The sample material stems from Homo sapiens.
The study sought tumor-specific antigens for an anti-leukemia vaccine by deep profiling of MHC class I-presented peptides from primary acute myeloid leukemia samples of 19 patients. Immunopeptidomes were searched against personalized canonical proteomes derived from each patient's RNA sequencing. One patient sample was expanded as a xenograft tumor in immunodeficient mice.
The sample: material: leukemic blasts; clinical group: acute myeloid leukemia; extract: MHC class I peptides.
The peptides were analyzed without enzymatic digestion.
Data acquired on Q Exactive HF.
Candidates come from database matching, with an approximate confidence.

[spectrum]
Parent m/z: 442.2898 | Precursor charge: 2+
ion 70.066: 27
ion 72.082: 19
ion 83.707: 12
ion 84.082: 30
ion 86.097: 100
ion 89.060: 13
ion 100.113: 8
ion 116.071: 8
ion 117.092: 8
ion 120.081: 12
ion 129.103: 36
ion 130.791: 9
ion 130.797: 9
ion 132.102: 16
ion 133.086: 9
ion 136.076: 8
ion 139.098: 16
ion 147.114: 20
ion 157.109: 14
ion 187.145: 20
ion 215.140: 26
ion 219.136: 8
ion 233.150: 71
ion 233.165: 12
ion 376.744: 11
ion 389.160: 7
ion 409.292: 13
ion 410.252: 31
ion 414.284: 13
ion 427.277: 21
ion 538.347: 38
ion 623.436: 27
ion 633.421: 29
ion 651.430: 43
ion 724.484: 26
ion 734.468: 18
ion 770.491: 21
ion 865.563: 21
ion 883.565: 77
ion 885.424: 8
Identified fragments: 86.097 immonium L/I, 233.150 y2, 651.430 b6, 538.347 b5, 410.252 b4, 84.082 immonium K-NH3, 633.421 b6-H2O, 623.436 a6, 70.066 immonium P, 215.140 y2-H2O, 72.082 immonium V, 734.468 b7-H2O, 132.102 y1, 376.744 b7^2
Assignment: RPGVKLTL
Assignment confidence: confident
Mods: none
Monoisotopic mass: 882.5651 Da
Explained intensity: 53%
Cleavages seen: 4 of 7
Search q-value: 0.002
Precursor neutral mass: 882.565 Da
Residues whose order the peaks leave open: R1-V4